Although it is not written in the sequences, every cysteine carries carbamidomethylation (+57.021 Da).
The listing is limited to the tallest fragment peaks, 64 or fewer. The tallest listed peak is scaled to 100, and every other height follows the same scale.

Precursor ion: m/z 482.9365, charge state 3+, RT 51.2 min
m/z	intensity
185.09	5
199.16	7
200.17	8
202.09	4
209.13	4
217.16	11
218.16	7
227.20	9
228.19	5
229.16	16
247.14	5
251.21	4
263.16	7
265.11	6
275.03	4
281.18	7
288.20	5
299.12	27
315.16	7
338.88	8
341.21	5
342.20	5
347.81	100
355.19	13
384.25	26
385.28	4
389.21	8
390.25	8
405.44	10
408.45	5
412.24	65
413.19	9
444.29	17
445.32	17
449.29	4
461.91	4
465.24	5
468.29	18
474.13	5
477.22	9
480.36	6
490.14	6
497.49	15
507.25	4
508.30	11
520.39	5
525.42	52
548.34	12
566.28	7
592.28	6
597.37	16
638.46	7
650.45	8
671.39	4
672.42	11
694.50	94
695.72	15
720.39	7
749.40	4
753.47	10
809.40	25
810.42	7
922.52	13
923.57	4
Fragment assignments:
ion	m/z
y3	355.19
y4	468.29
y5	597.37
y6	694.50
y6²⁺	347.81
y7	809.40
y7²⁺	405.44
y8	922.52
y8²⁺	461.91
b2	185.09
b3	299.12
b4	412.24
b5	525.42
b6	638.46
b7	753.47
y2-H2O	200.17
y6-H2O²⁺	338.88
b3-H2O	281.18
b5-NH3	508.30
a4	384.25
prec-H2O³⁺	477.22
b4 isotope	413.19
y7 isotope	810.42
y8 isotope	923.57
Putative peptide: PSNILLDPELHAK
Posterior probability: 99%
Formula: C65H107N17O20; Calculated mass: 1445.7878 Da; Bonds covered: 9 of 12; Organism: Mus musculus; Precursor neutral mass: 1445.788 Da

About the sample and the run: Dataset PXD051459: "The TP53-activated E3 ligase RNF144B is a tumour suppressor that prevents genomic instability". In terms of species, the sample is from Mus musculus. The study asks which proteins the TP53 target E3 ubiquitin ligase RNF144B controls during suppression of transformation. Oncogene-expressing (E1A and HRas G12V) mouse embryonic fibroblasts carrying a control shRNA against Renilla luciferase or an shRNA against Rnf144b were compared by label-free steady-state proteomics in three biological replicates each. Experimental condition: material: oncogene-expressing (E1A, HRas G12V) mouse embryonic fibroblasts; genotype: control shRNA (Renilla); medium: DMEM with 10% FBS. The protease used was trypsin. Run on Orbitrap Eclipse, fragmented with HCD. Fragment masses are of low resolution, good to about 0.5 m/z.